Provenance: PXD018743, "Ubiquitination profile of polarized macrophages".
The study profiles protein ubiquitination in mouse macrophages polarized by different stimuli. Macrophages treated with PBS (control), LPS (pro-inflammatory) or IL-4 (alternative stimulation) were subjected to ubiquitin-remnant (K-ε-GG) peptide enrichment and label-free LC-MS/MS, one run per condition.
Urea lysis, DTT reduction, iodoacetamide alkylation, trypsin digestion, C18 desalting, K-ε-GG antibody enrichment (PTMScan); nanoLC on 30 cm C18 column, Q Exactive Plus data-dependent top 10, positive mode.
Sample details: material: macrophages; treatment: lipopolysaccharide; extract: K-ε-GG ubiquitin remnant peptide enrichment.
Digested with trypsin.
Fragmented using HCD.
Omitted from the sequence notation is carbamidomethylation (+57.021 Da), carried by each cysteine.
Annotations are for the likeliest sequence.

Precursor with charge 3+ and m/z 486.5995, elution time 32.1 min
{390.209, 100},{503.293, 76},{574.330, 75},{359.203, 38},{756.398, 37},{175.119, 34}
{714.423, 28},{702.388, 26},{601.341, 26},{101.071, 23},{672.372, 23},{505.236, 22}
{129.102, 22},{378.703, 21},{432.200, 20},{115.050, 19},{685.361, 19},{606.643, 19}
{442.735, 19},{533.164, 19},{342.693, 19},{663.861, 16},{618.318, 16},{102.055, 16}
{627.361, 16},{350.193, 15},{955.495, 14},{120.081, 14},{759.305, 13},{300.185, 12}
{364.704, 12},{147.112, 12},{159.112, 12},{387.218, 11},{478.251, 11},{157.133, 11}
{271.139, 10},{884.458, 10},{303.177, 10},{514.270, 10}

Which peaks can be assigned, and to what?
y1 +R	175.119
y2 +Q	303.177
y3 +S	390.209
y4 +I	503.293
y5 +A	574.330
y6 +Q	702.388
b3 +K[+114.0429]RD	514.270
b4 +L	627.361
b5 +E	756.398
b5^2	378.703
b6 +Q	884.458
b6^2	442.735
b7 +A	955.495
b7^2	478.251
y6-17	685.361
y6-18^2	342.693
immonium Q	101.071
immonium E	102.055

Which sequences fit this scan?
K[+114.0429]RDLEQAISQR
P(correct): 99%